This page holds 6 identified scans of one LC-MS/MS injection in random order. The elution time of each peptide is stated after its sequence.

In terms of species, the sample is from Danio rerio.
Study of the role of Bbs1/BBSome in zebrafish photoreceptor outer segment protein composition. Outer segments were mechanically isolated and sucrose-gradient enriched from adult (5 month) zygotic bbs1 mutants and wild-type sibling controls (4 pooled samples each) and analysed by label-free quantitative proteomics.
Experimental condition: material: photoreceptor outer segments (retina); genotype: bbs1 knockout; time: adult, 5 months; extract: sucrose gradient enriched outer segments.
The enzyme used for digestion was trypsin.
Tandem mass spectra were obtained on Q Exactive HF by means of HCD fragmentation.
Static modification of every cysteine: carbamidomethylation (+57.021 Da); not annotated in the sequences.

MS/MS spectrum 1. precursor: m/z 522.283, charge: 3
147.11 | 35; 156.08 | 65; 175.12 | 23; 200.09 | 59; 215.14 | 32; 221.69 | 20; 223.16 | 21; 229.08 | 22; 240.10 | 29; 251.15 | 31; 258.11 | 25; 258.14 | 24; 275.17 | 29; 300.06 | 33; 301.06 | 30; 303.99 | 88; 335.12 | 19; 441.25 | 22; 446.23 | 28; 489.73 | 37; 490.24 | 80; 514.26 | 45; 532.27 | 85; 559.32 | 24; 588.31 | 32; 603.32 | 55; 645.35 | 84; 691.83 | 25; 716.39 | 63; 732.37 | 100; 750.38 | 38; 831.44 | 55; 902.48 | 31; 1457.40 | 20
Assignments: 147.11 = y1 +K, 275.17 = y2 +Q, 532.27 = y4 +EQ, 645.35 = y5 +L, 716.39 = y6 +A, 258.11 = b2 +EQ, 750.38 = b6, 258.14 = y2-NH3, 514.26 = y4-H2O, 240.10 = b2-H2O, 490.24 = b4-H2O, 603.32 = b5-H2O, 732.37 = b6-H2O, 831.44 = b7-H2O, 902.48 = b8-H2O, 223.16 = IH-CO internal, 251.15 = IH internal
Likeliest peptide: EQIHIEVALEQQK
Confidence in the match: 99%
Not ruled out: none
Elution time: 58.7 minutes

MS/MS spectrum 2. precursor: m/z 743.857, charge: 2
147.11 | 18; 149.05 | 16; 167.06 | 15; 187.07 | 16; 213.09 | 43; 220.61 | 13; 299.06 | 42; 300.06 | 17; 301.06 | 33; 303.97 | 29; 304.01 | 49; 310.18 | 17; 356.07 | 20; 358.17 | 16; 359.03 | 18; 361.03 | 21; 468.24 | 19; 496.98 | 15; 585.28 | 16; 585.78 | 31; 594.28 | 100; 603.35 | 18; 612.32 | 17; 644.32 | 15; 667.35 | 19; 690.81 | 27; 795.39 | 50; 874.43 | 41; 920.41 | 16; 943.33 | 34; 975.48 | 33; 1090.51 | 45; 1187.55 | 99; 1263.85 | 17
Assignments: 147.11 = y1 +K, 310.18 = y2 +Y, 468.24 = y4 +SA, 874.43 = y8, 975.48 = y9 +T, 1090.51 = y10 +D, 1187.55 = y11 +P, 594.28 = y11++, 187.07 = b2 +AD, 920.41 = b9, 585.28 = y11-H2O++, 213.09 = PD internal
Likeliest peptide: ADIPDTSGYVSAYK
Confidence in the match: 99%
Not ruled out: none
Elution time: 54.3 minutes

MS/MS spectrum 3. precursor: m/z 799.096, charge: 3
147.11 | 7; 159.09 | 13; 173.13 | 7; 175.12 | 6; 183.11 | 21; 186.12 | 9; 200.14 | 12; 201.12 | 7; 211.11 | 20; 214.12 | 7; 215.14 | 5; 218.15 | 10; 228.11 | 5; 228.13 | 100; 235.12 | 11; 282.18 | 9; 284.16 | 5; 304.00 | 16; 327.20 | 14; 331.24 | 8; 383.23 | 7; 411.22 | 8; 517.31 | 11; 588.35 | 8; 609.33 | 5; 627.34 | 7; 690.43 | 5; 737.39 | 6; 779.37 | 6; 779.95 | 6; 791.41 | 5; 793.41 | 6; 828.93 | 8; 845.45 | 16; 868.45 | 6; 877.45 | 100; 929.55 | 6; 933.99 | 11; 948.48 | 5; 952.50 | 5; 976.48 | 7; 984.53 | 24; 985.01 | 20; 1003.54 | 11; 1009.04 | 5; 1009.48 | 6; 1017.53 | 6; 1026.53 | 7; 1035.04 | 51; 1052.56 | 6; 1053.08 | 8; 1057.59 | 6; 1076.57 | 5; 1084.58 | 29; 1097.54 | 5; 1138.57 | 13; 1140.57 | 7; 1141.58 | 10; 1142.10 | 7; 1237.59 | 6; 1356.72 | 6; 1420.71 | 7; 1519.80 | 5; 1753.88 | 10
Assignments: 147.11 = y1 +K, 218.15 = y2 +A, 331.24 = y3 +I, 517.31 = y4 +W, 588.35 = y5 +A, 929.55 = y8 +DII, 1420.71 = y12, 828.93 = y14++ +HV, 1753.88 = y15 +P, 877.45 = y15++, 933.99 = y16++ +I, 1035.04 = y18++ +TT, 1084.58 = y19++ +V, 228.13 = b2 +LN, 327.20 = b3 +V, 201.12 = y2-NH3, 1356.72 = y12-CH4SO, 845.45 = y15-CH4SO++, 1026.53 = y18-NH3++, 211.11 = b2-NH3, 411.22 = b4-NH3, 200.14 = a2, 186.12 = NV-CO internal, 214.12 = NV internal, 215.14 = TI internal, 235.12 = PH internal, 159.09 = immonium W
Likeliest peptide: LNVTTIPHVM(ox)TDQDIIAWIAK
Confidence in the match: 99%
Not ruled out: none
Elution time: 98.0 minutes

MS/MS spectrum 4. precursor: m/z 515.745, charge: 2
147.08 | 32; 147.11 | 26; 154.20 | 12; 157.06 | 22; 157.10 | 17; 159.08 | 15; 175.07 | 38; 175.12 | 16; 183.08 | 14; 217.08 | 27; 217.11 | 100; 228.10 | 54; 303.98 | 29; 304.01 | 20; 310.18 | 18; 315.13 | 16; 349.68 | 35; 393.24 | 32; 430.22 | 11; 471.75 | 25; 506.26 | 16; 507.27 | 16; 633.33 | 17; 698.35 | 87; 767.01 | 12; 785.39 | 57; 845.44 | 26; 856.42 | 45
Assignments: 147.11 = y1 +K, 310.18 = y2 +Y, 698.35 = y6, 349.68 = y6++, 785.39 = y7 +S, 856.42 = y8 +A, 175.07 = b2 +SS, 157.06 = b2-H2O, 228.10 = b3-H2O, 315.13 = b4-H2O, 147.08 = a2, 159.08 = SA internal
Likeliest peptide: SSASPAGYYK
Confidence in the match: 99%
Not ruled out: none
Elution time: 25.1 minutes

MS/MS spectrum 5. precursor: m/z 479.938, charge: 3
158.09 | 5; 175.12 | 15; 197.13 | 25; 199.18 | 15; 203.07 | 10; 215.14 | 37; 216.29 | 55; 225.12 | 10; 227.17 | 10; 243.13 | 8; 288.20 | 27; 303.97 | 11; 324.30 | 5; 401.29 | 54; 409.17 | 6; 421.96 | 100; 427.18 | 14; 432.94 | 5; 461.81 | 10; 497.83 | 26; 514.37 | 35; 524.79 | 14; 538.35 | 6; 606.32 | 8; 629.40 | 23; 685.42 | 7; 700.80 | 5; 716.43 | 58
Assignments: 175.12 = y1 +R, 288.20 = y2 +L, 401.29 = y3 +L, 538.35 = y4 +H, 685.42 = y5 +F, 524.79 = y8++ +PEH, 606.32 = y9++ +Y, 227.17 = b2 +LL, 158.09 = y1-NH3, 199.18 = a2
Likeliest peptide: LLYPEHFHLLR
Confidence in the match: 99%
Not ruled out: none
Elution time: 70.5 minutes

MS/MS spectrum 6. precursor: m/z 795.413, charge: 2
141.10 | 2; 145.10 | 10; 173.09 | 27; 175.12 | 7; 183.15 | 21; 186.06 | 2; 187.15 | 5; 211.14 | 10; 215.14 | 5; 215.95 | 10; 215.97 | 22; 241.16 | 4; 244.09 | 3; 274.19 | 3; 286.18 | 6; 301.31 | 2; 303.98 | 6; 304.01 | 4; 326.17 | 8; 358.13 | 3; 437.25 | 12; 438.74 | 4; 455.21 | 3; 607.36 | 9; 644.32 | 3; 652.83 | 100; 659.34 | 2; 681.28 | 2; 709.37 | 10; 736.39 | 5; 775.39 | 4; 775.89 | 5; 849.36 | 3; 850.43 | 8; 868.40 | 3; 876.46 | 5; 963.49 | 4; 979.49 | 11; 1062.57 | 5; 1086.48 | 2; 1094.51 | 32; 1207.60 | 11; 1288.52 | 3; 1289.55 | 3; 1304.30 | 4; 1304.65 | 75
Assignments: 175.12 = y1 +R, 274.19 = y2 +V, 437.25 = y3 +Y, 607.36 = y5 +GI, 736.39 = y6 +E, 850.43 = y7 +N, 979.49 = y8 +E, 1094.51 = y9 +D, 1207.60 = y10 +L, 1304.65 = y11 +P, 652.83 = y11++, 709.37 = y12++ +I, 173.09 = b2 +TA, 286.18 = b3 +I, 644.32 = y11-NH3++, 145.10 = a2, 183.15 = IP-CO internal, 211.14 = IP internal, 244.09 = EN internal, 326.17 = PLD internal, 455.21 = PLDE internal
Likeliest peptide: TAIPLDENEGIYVR
Confidence in the match: 99%
Not ruled out: none
Elution time: 68.2 minutes